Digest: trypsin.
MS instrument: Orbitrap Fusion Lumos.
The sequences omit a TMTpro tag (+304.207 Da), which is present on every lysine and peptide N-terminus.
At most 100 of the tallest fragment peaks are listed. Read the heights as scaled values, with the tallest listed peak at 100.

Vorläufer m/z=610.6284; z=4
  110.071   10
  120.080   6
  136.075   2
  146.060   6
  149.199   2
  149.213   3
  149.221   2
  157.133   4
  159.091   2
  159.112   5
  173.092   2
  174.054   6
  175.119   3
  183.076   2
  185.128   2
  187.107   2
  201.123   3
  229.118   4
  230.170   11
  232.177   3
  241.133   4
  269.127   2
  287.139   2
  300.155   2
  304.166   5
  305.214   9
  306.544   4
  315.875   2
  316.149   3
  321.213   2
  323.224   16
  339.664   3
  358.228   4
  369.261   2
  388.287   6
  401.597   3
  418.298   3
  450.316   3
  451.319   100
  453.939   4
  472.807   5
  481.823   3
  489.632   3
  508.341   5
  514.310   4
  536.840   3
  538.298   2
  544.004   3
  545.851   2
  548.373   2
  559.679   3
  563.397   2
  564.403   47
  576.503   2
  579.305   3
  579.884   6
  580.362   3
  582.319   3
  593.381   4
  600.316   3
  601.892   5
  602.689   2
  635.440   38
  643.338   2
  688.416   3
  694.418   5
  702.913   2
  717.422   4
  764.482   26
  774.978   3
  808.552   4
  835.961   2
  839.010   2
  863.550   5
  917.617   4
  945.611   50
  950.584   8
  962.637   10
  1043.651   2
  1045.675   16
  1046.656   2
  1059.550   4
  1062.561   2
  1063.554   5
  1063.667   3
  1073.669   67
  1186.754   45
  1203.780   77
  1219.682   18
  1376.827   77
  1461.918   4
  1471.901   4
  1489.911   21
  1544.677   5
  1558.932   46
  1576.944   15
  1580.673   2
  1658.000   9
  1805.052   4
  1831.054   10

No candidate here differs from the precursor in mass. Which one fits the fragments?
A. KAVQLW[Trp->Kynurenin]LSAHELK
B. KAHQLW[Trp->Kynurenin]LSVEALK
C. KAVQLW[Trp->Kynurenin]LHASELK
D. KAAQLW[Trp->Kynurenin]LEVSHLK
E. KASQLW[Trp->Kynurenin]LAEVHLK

Option B.

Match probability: 0.90
Peak labels: 451.32 = y1; 564.40 = y2; 635.44 = y3; 764.48 = y4; 863.55 = y5; 950.58 = y6; 1063.67 = y7; 369.26 = b1++; 808.55 = b2; 945.61 = b3; 315.88 = b3+++; 1073.67 = b4; 1186.75 = b5; 1376.83 = b6; 1489.91 = b7; 1576.94 = b8; 1805.05 = b10; 1471.90 = b7-H2O; 1558.93 = b8-H2O; 1658.00 = b9-H2O; 917.62 = a3; 1045.68 = a4; 1461.92 = a7; 157.13 = int. AL-CO; 159.11 = int. SV-CO; 185.13 = int. AL; 187.11 = int. SV; 201.12 = int. LS; 229.12 = int. VE; 300.16 = int. VEA; 304.17 = int. LW[Trp->Kynurenin]; 316.15 = int. SVE; 110.07 = imm. H; 159.09 = imm. W; 305.21 = tag ion